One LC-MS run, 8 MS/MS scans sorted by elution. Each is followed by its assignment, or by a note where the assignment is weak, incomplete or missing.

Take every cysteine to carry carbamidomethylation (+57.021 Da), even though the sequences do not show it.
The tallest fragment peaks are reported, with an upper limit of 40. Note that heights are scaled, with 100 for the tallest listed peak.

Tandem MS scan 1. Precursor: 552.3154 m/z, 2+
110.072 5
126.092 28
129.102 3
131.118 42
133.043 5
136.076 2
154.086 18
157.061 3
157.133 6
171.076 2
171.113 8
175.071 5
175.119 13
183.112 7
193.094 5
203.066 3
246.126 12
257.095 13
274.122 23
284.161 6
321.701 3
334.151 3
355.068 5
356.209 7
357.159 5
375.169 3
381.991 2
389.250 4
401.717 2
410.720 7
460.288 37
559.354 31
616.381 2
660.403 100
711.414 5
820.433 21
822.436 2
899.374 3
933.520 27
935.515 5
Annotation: y6 = 660.403, y4 = 460.288, y5 = 559.354, y8 = 933.520, int. LC = 274.122, y7 = 820.433, y1 = 175.119, int. LC-CO = 246.126, b1 = 171.113, y7 2+ = 410.720, imm(C(cam)) = 133.043, int. LCT-H2O = 357.159, y3 = 389.250, int. LCT = 375.169, y6-H2O 2+ = 321.701, y7-H2O 2+ = 401.717
Interpretation: (ac)-KLCTVATLR
Estimated confidence: secure, 99%

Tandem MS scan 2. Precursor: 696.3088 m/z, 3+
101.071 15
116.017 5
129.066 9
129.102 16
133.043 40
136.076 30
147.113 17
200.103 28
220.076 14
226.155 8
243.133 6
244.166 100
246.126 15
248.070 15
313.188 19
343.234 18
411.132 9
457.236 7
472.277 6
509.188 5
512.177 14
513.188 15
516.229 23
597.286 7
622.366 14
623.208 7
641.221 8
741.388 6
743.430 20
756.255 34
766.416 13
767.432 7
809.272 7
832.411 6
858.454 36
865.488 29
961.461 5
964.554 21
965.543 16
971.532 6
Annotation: y2 = 244.166, a1 = 133.043, y8 = 858.454, b6 = 756.255, imm(Y) = 136.076, int. AQ = 200.103, y7 = 743.430, y3 = 343.234, y1 = 147.113, y1-H2O = 129.102, imm(Q) = 101.071, b2 = 248.070, a2 = 220.076, b4 = 512.177, b3 = 411.132, y2-H2O = 226.155, b5 = 641.221, b5-H2O = 623.208, b7-H2O = 809.272, y9 = 971.532, y4 = 472.277, int. IE = 243.133, int. YTED = 509.188
Interpretation: CSYTEDAQCIDGTIEVPK selected as M+1
Estimated confidence: probable, 90%

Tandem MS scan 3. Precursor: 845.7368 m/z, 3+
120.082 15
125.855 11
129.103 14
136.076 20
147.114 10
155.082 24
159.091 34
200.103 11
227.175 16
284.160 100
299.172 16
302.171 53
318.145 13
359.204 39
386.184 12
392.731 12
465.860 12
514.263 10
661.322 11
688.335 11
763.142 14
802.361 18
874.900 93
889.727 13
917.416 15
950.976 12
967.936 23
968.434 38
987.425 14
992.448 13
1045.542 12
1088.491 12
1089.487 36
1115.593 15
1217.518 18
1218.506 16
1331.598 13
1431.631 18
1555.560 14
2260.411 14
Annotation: b3-H2O = 284.160, y15 2+ = 874.900, b3 = 302.171, y16 2+ isotope = 968.434, y9 isotope = 1089.487, imm(W) = 159.091, int. PG = 155.082, y16 2+ = 967.936, imm(Y) = 136.076, y10 = 1217.518, y12 = 1431.631, y6 = 802.361, int. VQA = 299.172, y8 = 987.425, y1-H2O = 129.103, int. PGY = 318.145, int. QAW = 386.184, y9 = 1088.491, int. PGYTLE = 661.322, int. QA = 200.103, y1 = 147.114
Interpretation: TSLVQAWPGYTLETANTQCHEK selected as M+1
Estimated confidence: probable, 90%

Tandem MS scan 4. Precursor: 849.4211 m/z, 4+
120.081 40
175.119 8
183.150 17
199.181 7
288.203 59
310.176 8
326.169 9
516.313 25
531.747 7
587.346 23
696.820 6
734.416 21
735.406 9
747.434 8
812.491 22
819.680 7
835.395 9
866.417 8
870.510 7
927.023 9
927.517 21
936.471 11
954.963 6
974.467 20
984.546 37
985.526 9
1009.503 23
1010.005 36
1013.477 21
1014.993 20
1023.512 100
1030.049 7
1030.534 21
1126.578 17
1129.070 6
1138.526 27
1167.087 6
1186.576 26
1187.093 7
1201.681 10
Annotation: y9 = 1023.512, y2 = 288.203, imm(F) = 120.081, y10 = 1138.526, b21 2+ = 1186.576, y4 = 516.313, y5 = 587.346, y6 = 734.416, b17 2+ = 974.467, b18-H2O 2+ = 1014.993, y8 = 936.471, int. PID = 326.169, y1 = 175.119, y19 2+ = 1030.049, b20 2+ = 1129.070
Interpretation: ETTRPFSN(deam)ECLGTTRPVVPIDSSDFALDIR
Estimated confidence: probable, 90%

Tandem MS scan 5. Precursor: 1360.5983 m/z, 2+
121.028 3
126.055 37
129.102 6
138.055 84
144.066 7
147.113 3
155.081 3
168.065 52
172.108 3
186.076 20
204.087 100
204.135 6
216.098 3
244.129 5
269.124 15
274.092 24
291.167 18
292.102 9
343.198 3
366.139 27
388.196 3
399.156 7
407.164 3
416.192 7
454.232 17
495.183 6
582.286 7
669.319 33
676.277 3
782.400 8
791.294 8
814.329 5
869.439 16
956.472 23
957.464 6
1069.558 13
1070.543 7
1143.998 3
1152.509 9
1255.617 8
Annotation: y6 = 669.319, y9 = 956.472, y3 = 291.167, y4 = 454.232, y8 = 869.439, int. PGN = 269.124, y10 = 1069.558, y11 = 1255.617, y7 = 782.400, y5 = 582.286, int. PGNF = 416.192, b4-H2O = 399.156, y2 = 204.135, y1-H2O = 129.102, b8-H2O = 814.329, int. PGNFME = 676.277, y1 = 147.113
Interpretation: EGETPGNFMEDEQWLSSISQYSGK selected as M+1
Estimated confidence: probable, 90%

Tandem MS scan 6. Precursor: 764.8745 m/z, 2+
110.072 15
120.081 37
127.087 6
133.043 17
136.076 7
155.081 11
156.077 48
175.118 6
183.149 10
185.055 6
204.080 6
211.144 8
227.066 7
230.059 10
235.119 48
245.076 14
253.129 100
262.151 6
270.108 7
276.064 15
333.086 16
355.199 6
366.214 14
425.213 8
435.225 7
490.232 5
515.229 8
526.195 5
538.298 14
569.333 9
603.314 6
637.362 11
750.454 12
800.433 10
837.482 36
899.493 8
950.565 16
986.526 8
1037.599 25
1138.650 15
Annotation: y2 = 253.129, y1 = 156.077, y2-H2O = 235.119, imm(F) = 120.081, a1 = 133.043, b3 = 333.086, b2 = 276.064, imm(H) = 110.072, y3 = 366.214, int. GP = 155.081, y7 = 800.433, int. PL-CO = 183.149, int. PL = 211.144, y8 = 899.493, y9 = 986.526, int. SSFI = 435.225, int. DGP = 270.108, int. GP-CO = 127.087, int. GPLS = 355.199
Interpretation: CDGPLSVSSFILPH
Estimated confidence: secure, 99%

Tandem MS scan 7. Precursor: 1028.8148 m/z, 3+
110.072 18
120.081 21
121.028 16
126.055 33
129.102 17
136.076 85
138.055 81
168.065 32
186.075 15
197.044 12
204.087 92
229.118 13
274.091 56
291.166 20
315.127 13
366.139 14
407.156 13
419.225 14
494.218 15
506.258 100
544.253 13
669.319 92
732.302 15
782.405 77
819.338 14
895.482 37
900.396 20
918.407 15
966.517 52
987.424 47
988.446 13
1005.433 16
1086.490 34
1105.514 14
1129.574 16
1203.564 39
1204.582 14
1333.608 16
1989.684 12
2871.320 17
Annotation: y5 = 506.258, y6 = 669.319, imm(Y) = 136.076, y7 = 782.405, y9 = 966.517, b9-H2O = 987.424, b11 = 1203.564, y8 = 895.482, b10-H2O = 1086.490, b8-H2O = 900.396, y3 = 291.166, imm(H) = 110.072, y1-H2O = 129.102, y10 = 1129.574, b9 = 1005.433, b8 = 918.407, b6 = 732.302, b9-H2O 2+ = 494.218, y4 = 419.225, b7 = 819.338, int. YDQ = 407.156, int. VE = 229.118
Interpretation: HWGSTYSVSVVETDYDQYALLYSQGSK selected as M+1
Estimated confidence: probable, 90%

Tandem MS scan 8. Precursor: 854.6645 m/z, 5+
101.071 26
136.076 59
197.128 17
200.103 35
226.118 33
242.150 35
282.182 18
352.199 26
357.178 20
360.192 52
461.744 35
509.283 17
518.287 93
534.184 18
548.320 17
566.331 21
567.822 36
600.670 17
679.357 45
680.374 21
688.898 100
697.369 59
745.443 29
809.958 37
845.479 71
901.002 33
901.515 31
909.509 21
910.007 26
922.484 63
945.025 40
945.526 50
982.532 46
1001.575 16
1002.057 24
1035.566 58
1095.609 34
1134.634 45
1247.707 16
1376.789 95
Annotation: y12 2+ = 688.898, y12 = 1376.789, b9 2+ = 518.287, y7 = 845.479, b8 = 922.484, imm(Y) = 136.076, b6 = 697.369, b9 = 1035.566, y17 2+ isotope = 945.526, y8 = 982.532, b6-H2O = 679.357, b10 = 1134.634, y17 2+ = 945.025, y14 2+ = 809.958, b10 2+ = 567.822, b8 2+ = 461.744, int. QL = 242.150, int. AQ = 200.103, y9 = 1095.609, int. PQ = 226.118, y16-NH3 2+ = 901.002, y13 2+ = 745.443, y16 2+ isotope = 910.007, imm(Q) = 101.071, b3 = 352.199, b5 = 566.331, y12-NH3 2+ = 680.374, y16 2+ = 909.509, int. DLQ = 357.178, int. LPA = 282.182, b2-H2O = 197.128, b9-H2O 2+ = 509.283, y9 2+ = 548.320, b11 = 1247.707, y18 2+ = 1001.575
Interpretation: TIHLTMPQLVLQGSYDLQDLLAQAELPAILHTELNLQK selected as M+1
Estimated confidence: favoured, 65%
Alternative assignments: TIHLTMPQLVLQGSYDLQ(deam)DLLAQAELPAILHTELNLQK - outside chance, 10%; TIHLTMPQLVLQ(deam)GSYDLQDLLAQAELPAILHTELNLQK - outside chance, 10%

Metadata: The biological material was derived from Homo sapiens. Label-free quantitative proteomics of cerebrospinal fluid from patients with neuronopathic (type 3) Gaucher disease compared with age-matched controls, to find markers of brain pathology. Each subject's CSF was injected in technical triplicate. Sample details: material: cerebrospinal fluid; method: label-free nanoLC-MS/MS, Q Exactive DDA Top12. The fragments were produced by HCD.